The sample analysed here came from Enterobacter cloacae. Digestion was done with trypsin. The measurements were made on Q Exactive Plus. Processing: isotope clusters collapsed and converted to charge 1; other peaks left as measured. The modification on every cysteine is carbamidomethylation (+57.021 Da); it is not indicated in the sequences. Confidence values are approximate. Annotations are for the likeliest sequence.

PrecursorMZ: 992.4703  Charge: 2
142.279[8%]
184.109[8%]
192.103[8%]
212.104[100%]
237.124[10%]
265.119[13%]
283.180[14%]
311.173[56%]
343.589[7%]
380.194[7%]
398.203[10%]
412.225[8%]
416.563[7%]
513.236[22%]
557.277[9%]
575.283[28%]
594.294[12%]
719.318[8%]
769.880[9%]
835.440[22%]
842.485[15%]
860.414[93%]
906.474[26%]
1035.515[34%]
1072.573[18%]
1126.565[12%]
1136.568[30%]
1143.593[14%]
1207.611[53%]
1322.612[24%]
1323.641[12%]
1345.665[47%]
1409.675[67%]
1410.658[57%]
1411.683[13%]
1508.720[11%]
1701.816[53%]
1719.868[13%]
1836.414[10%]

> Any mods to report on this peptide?
Yes. Modification list: oxidation on M15.

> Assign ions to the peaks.
y5 = 594.29, y7 +QI = 835.44, y8 +A = 906.47, y9 +E = 1035.52, y10 +T = 1136.57, y11 +A = 1207.61, y12 +D = 1322.61, y13 +S = 1409.68, y14 +V = 1508.72, y16++ +PN = 860.41, b2 +YT = 265.12, b5 +PNV = 575.28, y10-CH4SO = 1072.57, y13-CH4SO = 1345.67, y16-H2O = 1701.82, b5-H2O = 557.28, a2 = 237.12, internal PN-CO = 184.11, internal PN = 212.10, internal PNV = 311.17, internal PNVS = 398.20

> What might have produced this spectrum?
- YTPNVSDATEAQIQM[Oxidation]ATK | 0.99